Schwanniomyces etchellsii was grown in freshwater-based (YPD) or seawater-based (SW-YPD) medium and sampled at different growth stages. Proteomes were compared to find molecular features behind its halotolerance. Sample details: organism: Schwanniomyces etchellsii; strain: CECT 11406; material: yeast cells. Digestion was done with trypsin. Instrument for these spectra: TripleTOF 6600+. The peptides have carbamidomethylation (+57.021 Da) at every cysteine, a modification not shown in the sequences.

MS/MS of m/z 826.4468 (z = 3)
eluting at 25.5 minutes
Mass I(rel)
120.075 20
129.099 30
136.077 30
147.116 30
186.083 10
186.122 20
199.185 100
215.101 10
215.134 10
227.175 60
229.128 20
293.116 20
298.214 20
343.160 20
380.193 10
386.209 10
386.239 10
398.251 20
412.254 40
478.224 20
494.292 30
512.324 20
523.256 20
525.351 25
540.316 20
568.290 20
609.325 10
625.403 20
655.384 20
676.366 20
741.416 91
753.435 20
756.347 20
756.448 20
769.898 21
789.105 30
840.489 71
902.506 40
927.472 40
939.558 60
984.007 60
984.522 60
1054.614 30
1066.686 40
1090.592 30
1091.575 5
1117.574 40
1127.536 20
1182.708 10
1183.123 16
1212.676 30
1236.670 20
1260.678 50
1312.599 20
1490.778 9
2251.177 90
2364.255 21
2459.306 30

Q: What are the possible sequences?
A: LLANVLEKSEYYDVVSEIHKK, 99%

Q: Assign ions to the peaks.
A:
741.416,y6+
2251.177,y19+
840.489,y7+
227.175,b2+
939.558,y8+
984.007,y16++
1260.678,b11+
412.254,b4+
927.472,y15++
1117.574,y19-NH3++
136.077,immonium Y
494.292,b5-NH3+
525.351,y4+
2364.255,y20+
769.898,b13++
298.214,b3+
540.316,b10-H2O++
753.435,b7+
215.101,DV internal
380.193,EIH internal
609.325,y10++